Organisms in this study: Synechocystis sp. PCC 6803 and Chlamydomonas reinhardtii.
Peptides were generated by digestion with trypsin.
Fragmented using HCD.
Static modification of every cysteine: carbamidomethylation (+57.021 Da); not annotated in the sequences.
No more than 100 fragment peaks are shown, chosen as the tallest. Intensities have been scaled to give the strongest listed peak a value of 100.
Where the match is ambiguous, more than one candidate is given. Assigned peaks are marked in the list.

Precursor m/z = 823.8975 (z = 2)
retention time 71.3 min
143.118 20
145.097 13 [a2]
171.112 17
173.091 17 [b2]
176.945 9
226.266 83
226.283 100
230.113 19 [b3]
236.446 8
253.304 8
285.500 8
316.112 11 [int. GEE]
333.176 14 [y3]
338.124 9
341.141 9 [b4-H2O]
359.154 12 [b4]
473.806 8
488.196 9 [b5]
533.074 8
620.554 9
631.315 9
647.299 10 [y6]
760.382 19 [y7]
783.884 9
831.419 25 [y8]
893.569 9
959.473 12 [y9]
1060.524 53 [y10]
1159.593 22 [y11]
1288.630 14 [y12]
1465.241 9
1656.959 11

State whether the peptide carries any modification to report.
None to report.

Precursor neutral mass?
M = (m/z − 1.00728) × 2 = 1645.780 Da.

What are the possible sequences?
TAGEEVTQALENAGEK
Confidence: secure, 99%

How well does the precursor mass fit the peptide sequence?
theoretical_mz=823.8970; error=+0.6 ppm.

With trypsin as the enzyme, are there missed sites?
None.

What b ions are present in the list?
b2, b3, b4 and b5.

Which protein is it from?
SMP-LTD domain-containing protein (CHLRE_01g044600v5, A0A2K3E7M7, Chlamydomonas reinhardtii), residues 1389 to 1404.